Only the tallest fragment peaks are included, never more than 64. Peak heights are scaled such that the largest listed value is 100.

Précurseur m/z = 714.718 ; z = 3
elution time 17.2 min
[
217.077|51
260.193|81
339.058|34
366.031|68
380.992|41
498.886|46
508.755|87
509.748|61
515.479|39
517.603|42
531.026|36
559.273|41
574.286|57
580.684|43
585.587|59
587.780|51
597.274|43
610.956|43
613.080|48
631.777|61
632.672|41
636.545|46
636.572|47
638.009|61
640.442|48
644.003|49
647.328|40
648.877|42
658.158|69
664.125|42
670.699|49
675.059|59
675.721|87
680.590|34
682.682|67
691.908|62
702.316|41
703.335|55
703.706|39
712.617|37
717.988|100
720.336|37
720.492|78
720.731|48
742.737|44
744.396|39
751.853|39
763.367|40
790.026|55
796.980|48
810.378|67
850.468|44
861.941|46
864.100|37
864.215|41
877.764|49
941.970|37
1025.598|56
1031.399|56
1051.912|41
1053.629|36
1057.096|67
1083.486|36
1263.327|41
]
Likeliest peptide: GAHIKHNEETGDNVGPLIIK (prob. 90%)
Modifications: none
Chemical formula: C93H152N28O30
Matched intensity: 15%
Bond coverage: 6 of 19
Protein: CDGSH iron-sulfur domain-containing protein 1 (Cisd1, Q91WS0)
Taxon: Mus musculus
Neutral mass: 2141.132 Da
Residues the ladder does not order: G1-E9, D12-N13, G15-I18, I19-K20
Assignments: b9²⁺ at 508.755 | y2 at 260.193 | y10 at 1025.598 | b11²⁺ at 587.780 | y6 at 640.442 | b10²⁺ at 559.273 | b13²⁺ at 702.316 | b14²⁺ at 751.853 | b18²⁺ at 941.970

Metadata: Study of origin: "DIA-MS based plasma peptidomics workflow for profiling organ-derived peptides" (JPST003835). In terms of species, the sample is from Mus musculus. The spectra come from peptides that were not subjected to protease digestion. Note that the instrument was timsTOF HT.